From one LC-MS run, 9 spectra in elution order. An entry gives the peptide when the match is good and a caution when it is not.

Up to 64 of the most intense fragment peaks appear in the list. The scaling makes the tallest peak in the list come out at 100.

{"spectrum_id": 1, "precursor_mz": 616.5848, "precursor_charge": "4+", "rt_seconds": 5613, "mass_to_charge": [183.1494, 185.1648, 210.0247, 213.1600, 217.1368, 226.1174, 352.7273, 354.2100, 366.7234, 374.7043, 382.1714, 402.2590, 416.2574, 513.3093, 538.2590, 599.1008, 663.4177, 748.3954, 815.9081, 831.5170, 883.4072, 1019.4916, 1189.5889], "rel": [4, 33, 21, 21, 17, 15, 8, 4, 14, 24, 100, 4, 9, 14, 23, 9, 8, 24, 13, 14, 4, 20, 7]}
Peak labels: y3 382.1714; y5 538.2590; y7 748.3954; y7^2 374.7043; y11 1189.5889; y15^2 815.9081; b6 663.4177; b8 831.5170; b8^2 416.2574; internal-PQ 226.1174; internal-PQK 354.2100
Sequence: VPQKPLPAPTDKPSEQPLGVPEH at M+2, fairly high
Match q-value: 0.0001
Protein: Predicted Zn-dependent peptidases (PP_5113, Q88CR7)
Protein positions: 474-496
Residues the ladder does not order: V1-L6, P7-A8, P9-K12, P13-Q16, P17-L18, G19-V20, P21-H23

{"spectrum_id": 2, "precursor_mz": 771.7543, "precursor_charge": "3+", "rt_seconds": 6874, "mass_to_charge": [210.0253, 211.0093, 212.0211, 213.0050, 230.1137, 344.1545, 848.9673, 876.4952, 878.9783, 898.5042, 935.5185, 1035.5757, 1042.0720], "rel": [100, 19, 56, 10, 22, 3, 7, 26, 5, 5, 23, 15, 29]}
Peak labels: y8 876.4952; y16^2 878.9783; y17^2 935.5185; y19^2 1042.0720; b2 230.1137; b3 344.1545
Sequence: TQNVLNERPAGQKPVALSSFR at M+1, fairly high
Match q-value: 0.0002
Protein: Glycosyl transferase, group 2 family protein (PP_1792, Q88LY4)
Protein positions: 2-22
Residues the ladder does not order: T1-Q2, N6-K13, P14-R21

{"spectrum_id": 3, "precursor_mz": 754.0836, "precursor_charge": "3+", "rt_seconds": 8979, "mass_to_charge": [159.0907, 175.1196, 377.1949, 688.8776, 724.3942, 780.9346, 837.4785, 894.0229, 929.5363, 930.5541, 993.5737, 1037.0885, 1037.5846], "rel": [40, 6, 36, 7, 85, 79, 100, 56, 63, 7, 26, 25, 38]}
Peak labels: y1 175.1196; y13^2 688.8776; y14^2 724.3942; y15^2 780.9346; y16^2 837.4785; y17^2 894.0229; y18^2 929.5363; y19^2 993.5737; y20^2 1037.0885; imm W 159.0907; y20^2 iso1 1037.5846
Sequence: WSQALLIAVNNGSAHVAPVRR at M+1, fairly high
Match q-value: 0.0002
Protein: CrfX protein (PP_2086, Q88L49)
Protein positions: 54-74
Residues the ladder does not order: V9-R20

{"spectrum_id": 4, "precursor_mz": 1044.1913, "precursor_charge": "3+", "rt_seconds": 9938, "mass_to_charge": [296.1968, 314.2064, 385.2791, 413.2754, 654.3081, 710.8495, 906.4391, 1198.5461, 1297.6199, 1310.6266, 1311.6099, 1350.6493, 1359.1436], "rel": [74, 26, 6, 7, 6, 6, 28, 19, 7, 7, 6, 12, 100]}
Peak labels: y12 1198.5461; y13 1297.6199; y26^2 1310.6266; y27^2 1359.1436; b3 314.2064; b4 413.2754; y27-NH3^2 1350.6493; b3-H2O 296.1968; a4 385.2791
Sequence: VTIVPPAGSPFETQHSAIVGNTC(cam)LYGATGGK at M+1, low

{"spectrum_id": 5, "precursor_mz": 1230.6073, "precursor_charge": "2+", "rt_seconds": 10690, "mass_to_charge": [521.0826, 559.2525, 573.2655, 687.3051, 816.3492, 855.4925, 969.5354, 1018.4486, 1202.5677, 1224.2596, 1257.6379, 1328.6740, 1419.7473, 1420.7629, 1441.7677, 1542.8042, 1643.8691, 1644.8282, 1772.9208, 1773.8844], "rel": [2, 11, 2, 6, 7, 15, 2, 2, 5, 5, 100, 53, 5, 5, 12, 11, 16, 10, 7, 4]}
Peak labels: y12 1257.6379; y13 1328.6740; y14 1441.7677; y15 1542.8042; y16 1643.8691; y17 1772.9208; b6 559.2525; b7 687.3051; b8 816.3492; b10 1018.4486; b12 1202.5677; internal-PFAQE 573.2655
Sequence: AGDPFAQETTLAPLSSQAAADEIR at M+1, fairly high
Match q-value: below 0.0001
Protein: NAD+-dependent succinate semialdehyde dehydrogenase (sad-I, Q88K05)
Protein positions: 294-317
Residues the ladder does not order: A1-A6, P13-R24

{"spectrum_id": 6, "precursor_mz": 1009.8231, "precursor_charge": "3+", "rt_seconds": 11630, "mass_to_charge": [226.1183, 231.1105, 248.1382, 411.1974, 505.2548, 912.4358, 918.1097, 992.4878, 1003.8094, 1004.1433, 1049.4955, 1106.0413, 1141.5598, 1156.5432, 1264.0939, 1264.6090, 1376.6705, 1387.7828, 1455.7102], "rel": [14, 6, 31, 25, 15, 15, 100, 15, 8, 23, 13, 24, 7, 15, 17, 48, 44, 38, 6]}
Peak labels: y4 505.2548; y10 1156.5432; y13 1455.7102; y18^2 992.4878; y19^2 1049.4955; y20^2 1106.0413; y23^2 1264.0939; y25^2 1376.6705; y25^3 918.1097; b8-H2O 912.4358; a2 248.1382; precursor-H2O^3 1003.8094; precursor-NH3^3 1004.1433; internal-PQ 226.1183; internal-PQGQ 411.1974
Sequence: QFPQGQMLNTLQAN(deam)GELNATHIDQMAR, medium; else QFPQGQMLNTLQ(deam)ANGELNATHIDQMAR, very low
Positional isomers that this scan does not fully resolve.
Protein: Aminoglycoside phosphotransferase domain-containing protein (PP_4684, Q88DY4)
Protein positions: 108-134

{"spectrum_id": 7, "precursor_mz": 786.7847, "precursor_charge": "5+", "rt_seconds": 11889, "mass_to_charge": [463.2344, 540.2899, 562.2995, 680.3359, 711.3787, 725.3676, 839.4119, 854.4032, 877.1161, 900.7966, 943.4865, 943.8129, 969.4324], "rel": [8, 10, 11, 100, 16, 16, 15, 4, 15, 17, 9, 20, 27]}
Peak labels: y4 463.2344; y5 562.2995; y6 725.3676; y7 854.4032; y8 969.4324; b13^2 711.3787; b23^3 839.4119; b24^3 877.1161; b25^3 900.7966; b27^3 943.4865; b27^3 iso1 943.8129
Sequence: LADVDGLKIFPHDPGTLPNREDDLAAGMDEYVNMAK at M+2, fairly high
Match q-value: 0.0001
Protein: Amidase family protein (PP_2932, Q88IR7)
Protein positions: 396-431
Residues the ladder does not order: L1-D13, P14-D23, A26-G27, N33-K36

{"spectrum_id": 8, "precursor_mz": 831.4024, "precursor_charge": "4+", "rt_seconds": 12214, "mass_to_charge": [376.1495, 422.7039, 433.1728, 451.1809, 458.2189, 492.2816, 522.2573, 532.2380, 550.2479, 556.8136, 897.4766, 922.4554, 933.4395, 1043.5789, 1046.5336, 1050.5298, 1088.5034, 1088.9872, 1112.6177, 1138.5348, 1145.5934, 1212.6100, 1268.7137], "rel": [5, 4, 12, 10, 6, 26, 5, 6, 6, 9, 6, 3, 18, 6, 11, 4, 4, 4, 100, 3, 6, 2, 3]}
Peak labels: y4 492.2816; y8 922.4554; y19^2 1088.5034; b9 933.4395; b10 1046.5336; b11 1145.5934; b8-H2O^2 422.7039; b9-H2O^2 458.2189
Sequence: RFEADGVSAIVYTDIAKDGMMQGC(cam)NVPFTK at M+2, low

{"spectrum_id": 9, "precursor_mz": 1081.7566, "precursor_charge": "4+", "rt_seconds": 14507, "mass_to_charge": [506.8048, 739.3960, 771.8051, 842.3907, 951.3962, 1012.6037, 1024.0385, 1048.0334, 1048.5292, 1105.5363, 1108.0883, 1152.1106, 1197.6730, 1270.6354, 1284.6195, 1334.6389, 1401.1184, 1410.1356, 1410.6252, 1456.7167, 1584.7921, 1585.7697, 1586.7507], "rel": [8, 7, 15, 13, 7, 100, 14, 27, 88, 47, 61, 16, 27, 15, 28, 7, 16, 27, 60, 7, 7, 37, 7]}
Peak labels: y7 842.3907; y11 1270.6354; y13 1456.7167; y14 1585.7697; y20^2 1048.5292; y24^2 1284.6195; b14^2 771.8051
Sequence: GC(cam)GVSMPYKEAC(cam)MALVDEIDPSAAAIESVN(deam)TLVNC(cam)NGHLK at M+2, low; else GC(cam)GVSMPYKEAC(cam)MALVDEIDPSAAAIESVNTLVNC(cam)N(deam)GHLK at M+2, very low; else GC(cam)GVSMPYKEAC(cam)MALVDEIDPSAAAIESVNTLVNC(cam)NGHLK at M+3, very low
Deamidation and a 13C precursor both add about 1 Da.

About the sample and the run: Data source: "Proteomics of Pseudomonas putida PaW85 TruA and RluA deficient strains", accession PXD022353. Species: Pseudomonas putida KT2440. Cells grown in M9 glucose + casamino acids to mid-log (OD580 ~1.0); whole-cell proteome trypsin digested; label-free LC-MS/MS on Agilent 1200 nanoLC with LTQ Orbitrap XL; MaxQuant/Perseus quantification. Recorded for this sample: strain: PaW85 (KT2440 isogenic); material: whole cells; genotype: truA deletion; medium: M9 glucose + casamino acids; time: mid-log phase. Protein digestion was performed with trypsin. Measured on LTQ Orbitrap XL.